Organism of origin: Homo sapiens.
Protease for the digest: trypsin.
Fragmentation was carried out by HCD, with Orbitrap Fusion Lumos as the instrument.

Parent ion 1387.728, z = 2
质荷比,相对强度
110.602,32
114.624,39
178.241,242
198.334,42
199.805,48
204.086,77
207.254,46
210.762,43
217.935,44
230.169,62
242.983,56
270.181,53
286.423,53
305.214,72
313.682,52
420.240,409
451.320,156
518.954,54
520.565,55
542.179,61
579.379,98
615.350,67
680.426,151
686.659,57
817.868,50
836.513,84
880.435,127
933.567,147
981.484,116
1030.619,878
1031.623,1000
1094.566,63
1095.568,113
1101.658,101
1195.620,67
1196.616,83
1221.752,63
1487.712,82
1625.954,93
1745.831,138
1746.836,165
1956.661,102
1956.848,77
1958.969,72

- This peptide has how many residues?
  19 residues.

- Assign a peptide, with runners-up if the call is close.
  1. (tmtpro)-DPTFDTITYEWAPPGVTQK(tmtpro) (confidence 99%)

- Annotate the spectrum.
  m/z 305.214: whole tag
m/z 420.240: b1
m/z 451.320: y1
m/z 579.379: y2
m/z 680.426: y3
m/z 836.513: y5
m/z 880.435: b5
m/z 933.567: y6
m/z 981.484: b6
m/z 1030.619: y7
m/z 1031.623: y7 isotope
m/z 1094.566: b7
m/z 1101.658: y8
m/z 1195.620: b8
m/z 1196.616: b8 isotope
m/z 1487.712: b10